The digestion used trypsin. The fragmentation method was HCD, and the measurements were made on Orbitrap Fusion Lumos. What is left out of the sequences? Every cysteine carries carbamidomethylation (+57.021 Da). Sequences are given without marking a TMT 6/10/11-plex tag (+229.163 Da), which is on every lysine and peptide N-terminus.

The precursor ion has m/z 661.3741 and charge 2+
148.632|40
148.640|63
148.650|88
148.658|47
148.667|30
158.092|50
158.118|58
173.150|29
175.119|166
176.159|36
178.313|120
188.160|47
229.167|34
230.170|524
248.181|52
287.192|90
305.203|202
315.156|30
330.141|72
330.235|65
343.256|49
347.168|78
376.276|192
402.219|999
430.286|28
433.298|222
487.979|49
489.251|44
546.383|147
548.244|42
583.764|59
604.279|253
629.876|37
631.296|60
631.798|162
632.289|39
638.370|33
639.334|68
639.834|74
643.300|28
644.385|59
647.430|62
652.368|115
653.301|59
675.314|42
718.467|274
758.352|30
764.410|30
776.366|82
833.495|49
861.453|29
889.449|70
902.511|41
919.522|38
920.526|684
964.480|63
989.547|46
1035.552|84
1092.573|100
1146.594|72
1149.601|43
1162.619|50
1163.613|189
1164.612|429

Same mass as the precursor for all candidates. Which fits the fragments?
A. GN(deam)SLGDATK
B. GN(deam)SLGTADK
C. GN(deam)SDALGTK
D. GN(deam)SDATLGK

GN(deam)SDATLGK (D). Matched b and y ions stand at 7 for A, 7 for B, 11 for C and 15 for D.

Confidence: 99%
Ion assignments: y(1) +K (376.276) | y(2) +G (433.298) | y(3) +L (546.383) | y(4) +T (647.430) | y(5) +A (718.467) | y(6) +D (833.495) | y(7) +S (920.526) | y(8) +N(deam) (1035.552) | b(1) +G (287.192) | b(2) +N(deam) (402.219) | b(3) +S (489.251) | b(4) +D (604.279) | b(5) +A (675.314) | b(6) +T (776.366) | b(7) +L (889.449) | y(7)-H2O (902.511) | b(6)-H2O (758.352) | a(7) (861.453) | precursor-H2O++ (652.368) | tag ion (230.170)